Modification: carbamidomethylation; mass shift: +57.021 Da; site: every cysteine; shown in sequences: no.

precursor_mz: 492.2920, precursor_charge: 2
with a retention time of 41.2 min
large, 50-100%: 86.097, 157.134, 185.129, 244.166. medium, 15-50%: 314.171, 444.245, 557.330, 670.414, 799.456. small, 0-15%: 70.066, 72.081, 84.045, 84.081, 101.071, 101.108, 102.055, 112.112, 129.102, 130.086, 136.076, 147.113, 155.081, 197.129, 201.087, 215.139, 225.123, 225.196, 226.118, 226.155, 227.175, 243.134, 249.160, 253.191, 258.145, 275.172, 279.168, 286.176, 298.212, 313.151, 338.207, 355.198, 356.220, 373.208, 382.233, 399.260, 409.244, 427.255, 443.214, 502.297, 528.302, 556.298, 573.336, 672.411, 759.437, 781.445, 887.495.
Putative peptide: ALELLAEPK
Confidence in the match: confident
Modified residues: none | Elemental formula: C45H78N10O14 | Share of listed intensity explained: 92% | Cleavages seen: 7 of 8 | Protein: DNA topoisomerase 1 (topA, P73810) | Protein positions: 771-779 | Protein's organism: Synechocystis sp. | Observed mass: 982.569 Da | Order not shown by the fragments: A1-L2
Fragment matches: P immonium (70.066), E-H2O immonium (84.045), K-NH3 immonium (84.081), L/I immonium (86.097), K immonium (101.108), E immonium (102.055), y1-H2O (129.102), y1-NH3 (130.086), y1 (147.113), a2 (157.134), b2 (185.129), internal AE (201.087), internal LE-CO (215.139), internal LE-H2O (225.123), y2-H2O (226.155), internal LL (227.175), internal LE (243.134), y2 (244.166), y5(2+) (279.168), a3 (286.176), internal LLA (298.212), b3 (314.171), internal LEL-H2O (338.207), y3-H2O (355.198), internal LEL (356.220), y3 (373.208), a4 (399.260), b4-H2O (409.244), b4 (427.255), y4 (444.245), y5 (557.330), y6 (670.414), y7-H2O (781.445), y7 (799.456)

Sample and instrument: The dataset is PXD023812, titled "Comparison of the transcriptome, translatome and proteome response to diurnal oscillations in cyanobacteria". Organism(s): Synechocystis sp. PCC 6803 substr. GT-I. The peptides come from proteins digested with trypsin. The instrument was Q Exactive HF, and the fragmentation method was HCD.